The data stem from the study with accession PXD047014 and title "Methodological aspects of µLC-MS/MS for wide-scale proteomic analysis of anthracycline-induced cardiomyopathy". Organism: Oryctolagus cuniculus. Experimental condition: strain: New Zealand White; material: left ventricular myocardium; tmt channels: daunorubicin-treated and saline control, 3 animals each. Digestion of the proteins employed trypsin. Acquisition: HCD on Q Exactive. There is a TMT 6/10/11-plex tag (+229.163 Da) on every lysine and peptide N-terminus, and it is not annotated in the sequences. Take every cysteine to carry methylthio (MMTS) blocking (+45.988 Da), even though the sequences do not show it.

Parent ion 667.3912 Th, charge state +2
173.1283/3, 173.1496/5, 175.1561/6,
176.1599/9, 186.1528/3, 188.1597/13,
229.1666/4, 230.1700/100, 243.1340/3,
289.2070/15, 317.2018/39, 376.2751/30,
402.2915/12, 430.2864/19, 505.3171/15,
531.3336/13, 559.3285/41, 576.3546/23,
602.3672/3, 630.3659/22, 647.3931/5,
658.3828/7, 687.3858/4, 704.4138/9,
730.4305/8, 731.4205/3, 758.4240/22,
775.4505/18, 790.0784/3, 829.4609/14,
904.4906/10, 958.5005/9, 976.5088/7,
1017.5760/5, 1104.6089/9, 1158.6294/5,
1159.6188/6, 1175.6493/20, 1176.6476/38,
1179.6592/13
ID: SLEAQAEK - 99%
Elemental formula: C52[13C]8H102N12[15N]2O19
Theoretical neutral mass: 1332.7655 Da
Matched intensity: 75%
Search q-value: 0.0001
What each peak is:
230.1700 → intact tag
559.3285 → b3
317.2018 → b1
376.2751 → y1
576.3546 → y3
630.3659 → b4
758.4240 → b5
430.2864 → b2
775.4505 → y5
289.2070 → a1
505.3171 → y2
829.4609 → b6
531.3336 → a3
402.2915 → a2
904.4906 → y6
704.4138 → y4
958.5005 → b7
730.4305 → a5
658.3828 → parent-18^2+
1017.5760 → y7
687.3858 → y4-17
602.3672 → a4
243.1340 → int. LE